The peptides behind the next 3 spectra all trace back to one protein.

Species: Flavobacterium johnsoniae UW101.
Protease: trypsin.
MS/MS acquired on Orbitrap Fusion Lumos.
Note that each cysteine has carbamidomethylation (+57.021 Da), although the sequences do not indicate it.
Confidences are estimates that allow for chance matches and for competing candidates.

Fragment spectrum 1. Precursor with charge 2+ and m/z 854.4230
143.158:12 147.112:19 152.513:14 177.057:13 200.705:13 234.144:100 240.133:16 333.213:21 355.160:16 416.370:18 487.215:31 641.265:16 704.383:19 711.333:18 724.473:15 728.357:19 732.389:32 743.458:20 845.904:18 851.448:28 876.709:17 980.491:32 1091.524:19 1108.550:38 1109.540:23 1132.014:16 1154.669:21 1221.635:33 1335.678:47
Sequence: DEKNLQEFEELVSK (prob. 99%)
Interpreted peaks: 147.112 (y1), 234.144 (y2), 333.213 (y3), 704.383 (y6), 851.448 (y7), 980.491 (y8), 1108.550 (y9), 1221.635 (y10), 1335.678 (y11), 732.389 (y12^2), 487.215 (b4), 728.357 (b6), 1091.524 (y9-17), 355.160 (b3-18), 711.333 (b6-17), 845.904 (prec-17^2)

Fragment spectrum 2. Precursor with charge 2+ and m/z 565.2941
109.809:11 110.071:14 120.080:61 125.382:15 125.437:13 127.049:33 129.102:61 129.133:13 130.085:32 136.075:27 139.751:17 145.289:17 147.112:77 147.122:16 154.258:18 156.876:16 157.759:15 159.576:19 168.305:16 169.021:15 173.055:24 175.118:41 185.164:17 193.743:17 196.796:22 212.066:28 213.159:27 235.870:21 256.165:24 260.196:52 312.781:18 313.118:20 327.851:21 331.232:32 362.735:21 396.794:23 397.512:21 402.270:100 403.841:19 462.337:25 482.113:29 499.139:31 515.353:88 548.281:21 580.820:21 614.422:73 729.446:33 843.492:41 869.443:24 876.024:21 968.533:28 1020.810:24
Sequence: GDNNDVLAALK (prob. 99%)
Interpreted peaks: 147.112 (y1), 260.196 (y2), 331.232 (y3), 402.270 (y4), 515.353 (y5), 614.422 (y6), 729.446 (y7), 843.492 (y8), 173.055 (b2), 129.102 (y1-18), 130.085 (y1-17), 499.139 (b5-17), 256.165 (internal-LAA)

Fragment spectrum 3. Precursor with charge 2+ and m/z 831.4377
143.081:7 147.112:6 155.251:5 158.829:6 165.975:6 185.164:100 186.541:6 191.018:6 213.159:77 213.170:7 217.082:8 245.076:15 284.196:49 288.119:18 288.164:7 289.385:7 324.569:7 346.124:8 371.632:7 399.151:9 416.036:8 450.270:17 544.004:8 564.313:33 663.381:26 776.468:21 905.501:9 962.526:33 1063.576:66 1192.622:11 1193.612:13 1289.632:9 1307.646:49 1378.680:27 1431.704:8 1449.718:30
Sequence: VIAAN[Deamidated]ETGEIVNGFVK (prob. 98%)
Interpreted peaks: 147.112 (y1), 450.270 (y4), 564.313 (y5), 663.381 (y6), 776.468 (y7), 905.501 (y8), 962.526 (y9), 1063.576 (y10), 1192.622 (y11), 1307.646 (y12), 1378.680 (y13), 1449.718 (y14), 213.159 (b2), 284.196 (b3), 1289.632 (y12-18), 1431.704 (y14-18), 185.164 (a2), 143.081 (internal-AA), 217.082 (internal-N[Deamidated]E-28), 245.076 (internal-N[Deamidated]E), 288.119 (internal-ETG), 346.124 (internal-N[Deamidated]ET)

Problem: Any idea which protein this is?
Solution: 30S ribosomal protein S1 (rpsA, A5FG81).

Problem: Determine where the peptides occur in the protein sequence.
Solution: DEKNLQEFEELVSK (28-41), VIAANETGEIVNGFVK (123-138), GDNNDVLAALK (572-582).

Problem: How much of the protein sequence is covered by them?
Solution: 41 of 591 amino acid residues (7%).